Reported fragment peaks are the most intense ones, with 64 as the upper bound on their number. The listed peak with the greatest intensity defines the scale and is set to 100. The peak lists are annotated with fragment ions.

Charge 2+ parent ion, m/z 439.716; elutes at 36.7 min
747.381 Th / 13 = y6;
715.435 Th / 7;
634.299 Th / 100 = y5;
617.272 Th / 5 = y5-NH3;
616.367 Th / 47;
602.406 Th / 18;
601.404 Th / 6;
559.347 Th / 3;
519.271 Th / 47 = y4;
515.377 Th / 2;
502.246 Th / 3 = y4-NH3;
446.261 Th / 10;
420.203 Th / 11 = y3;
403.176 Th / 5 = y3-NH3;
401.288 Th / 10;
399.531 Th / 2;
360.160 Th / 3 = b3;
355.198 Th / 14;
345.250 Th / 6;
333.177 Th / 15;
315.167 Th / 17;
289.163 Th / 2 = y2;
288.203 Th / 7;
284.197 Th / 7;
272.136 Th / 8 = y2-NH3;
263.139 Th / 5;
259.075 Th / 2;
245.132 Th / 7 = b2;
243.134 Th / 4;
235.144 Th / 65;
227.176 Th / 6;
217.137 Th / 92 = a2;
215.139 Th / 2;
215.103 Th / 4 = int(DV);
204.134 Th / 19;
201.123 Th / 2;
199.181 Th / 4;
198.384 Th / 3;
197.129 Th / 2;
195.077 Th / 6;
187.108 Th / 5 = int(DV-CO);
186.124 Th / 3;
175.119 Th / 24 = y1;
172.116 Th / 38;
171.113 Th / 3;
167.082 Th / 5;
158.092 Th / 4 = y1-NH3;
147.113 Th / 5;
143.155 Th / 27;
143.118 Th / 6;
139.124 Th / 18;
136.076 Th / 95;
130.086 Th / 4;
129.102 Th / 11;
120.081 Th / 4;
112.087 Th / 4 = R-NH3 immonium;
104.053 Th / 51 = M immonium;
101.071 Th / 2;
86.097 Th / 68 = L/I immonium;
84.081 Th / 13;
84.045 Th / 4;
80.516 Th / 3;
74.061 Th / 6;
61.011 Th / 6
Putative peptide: MIDVMNR [very high, 99%]
Modifications: none; Chemical formula: C35H63N11O11S2
Likely co-fragmented peptide: YVGLIEGK, charge 2, m/z 439.75; its peaks: 147.11 is y1, 204.13 is y2, 263.14 is b2, 333.18 is y3, 446.26 is y4, 559.35 is y5, 616.37 is y6, 715.44 is y7

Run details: Origin (species): Schistosoma mansoni. Sample conditions: material: esophageal fragment; time: adult, 45 days after mouse infection. The digest was prepared with trypsin.